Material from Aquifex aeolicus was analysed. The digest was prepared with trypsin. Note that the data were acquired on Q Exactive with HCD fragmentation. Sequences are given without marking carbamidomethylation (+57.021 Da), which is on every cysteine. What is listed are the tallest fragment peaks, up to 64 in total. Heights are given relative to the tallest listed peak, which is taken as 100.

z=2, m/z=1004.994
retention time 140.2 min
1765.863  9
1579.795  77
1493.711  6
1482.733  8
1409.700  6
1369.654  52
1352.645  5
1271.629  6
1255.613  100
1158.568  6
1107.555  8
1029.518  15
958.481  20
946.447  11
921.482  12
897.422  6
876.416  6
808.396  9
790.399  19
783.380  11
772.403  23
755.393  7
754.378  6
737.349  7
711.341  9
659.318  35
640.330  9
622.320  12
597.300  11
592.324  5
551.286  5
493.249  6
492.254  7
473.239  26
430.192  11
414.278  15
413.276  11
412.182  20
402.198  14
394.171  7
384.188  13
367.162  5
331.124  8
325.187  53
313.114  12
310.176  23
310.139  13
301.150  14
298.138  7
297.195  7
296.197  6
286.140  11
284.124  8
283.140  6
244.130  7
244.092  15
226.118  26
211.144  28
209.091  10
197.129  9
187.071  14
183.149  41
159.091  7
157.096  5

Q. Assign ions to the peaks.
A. y9 at 1255.613 | y12 at 1579.795 | internal PIN at 325.187 | y10 at 1369.654 | internal PI-CO at 183.149 | y4 at 659.318 | internal PI at 211.144 | y3 at 473.239 | b3-H2O at 226.118 | y2 at 310.176 | y5 at 772.403 | b5-H2O at 412.182 | y6 at 958.481 | y12++ at 790.399 | y7 at 1029.518 | internal GE at 187.071 | b4 at 301.150 | a5 at 402.198 | b7-H2O at 622.320 | internal PEAWL at 597.300 | internal PEAWLW at 783.380 | internal VGE at 286.140 | b5 at 430.192 | y14 at 1765.863 | b7 at 640.330 | y11 at 1482.733 | internal GEP at 284.124 | internal PEA at 298.138 | imm. W at 159.091 | b3 at 244.130 | b8-NH3 at 737.349 | y8 at 1158.568 | b8 at 754.378 | b4-H2O at 283.140 | internal VG at 157.096 | internal PINPE at 551.286

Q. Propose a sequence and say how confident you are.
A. GSVGEPINPEAWLWYYK (0.99)

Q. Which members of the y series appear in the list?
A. y2, y3, y4, y5, y6, y7, y8, y9, y10, y11, y12 and y14.

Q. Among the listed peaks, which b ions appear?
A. b3, b4, b5, b7 and b8.

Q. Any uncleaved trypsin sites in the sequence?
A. None present.